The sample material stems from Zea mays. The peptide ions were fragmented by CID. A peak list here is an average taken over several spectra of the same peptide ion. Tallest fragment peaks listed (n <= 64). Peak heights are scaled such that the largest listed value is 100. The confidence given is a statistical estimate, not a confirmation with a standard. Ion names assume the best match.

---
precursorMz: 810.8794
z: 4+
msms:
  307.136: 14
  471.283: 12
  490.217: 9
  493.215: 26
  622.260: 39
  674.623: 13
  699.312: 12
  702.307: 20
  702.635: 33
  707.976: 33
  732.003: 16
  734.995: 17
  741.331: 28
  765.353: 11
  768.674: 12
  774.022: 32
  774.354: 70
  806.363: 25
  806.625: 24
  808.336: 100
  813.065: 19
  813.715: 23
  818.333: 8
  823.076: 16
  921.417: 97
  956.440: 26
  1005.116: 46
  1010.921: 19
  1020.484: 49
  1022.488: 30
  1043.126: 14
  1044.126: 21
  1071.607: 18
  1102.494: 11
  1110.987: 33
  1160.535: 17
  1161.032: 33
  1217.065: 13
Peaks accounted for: y2 307.136, y3 493.215, y4 622.260, y5 808.336, y6 921.417, y7 1020.484, y26³⁺ 1005.116, y27³⁺ 1043.126, b4 490.217, b12²⁺ 699.312, b19²⁺ 1010.921, b20³⁺ 707.976, b21²⁺ 1110.987, b22²⁺ 1160.535, b22³⁺ 774.022, b23²⁺ 1217.065, y20-H2O²⁺ 1161.032, b21-NH3²⁺ 1102.494, parent-H2O⁴⁺ 806.363, parent-NH3⁴⁺ 806.625, b22³⁺ iso1 774.354
Call: LNFDAFHGDKDHGGVHDGTTVVLWEWC(cam)K [0.90]
Modifications: carbamidomethylation on C27 | Theoretical neutral mass: 3239.4883 Da | Cleavages seen: 12 of 27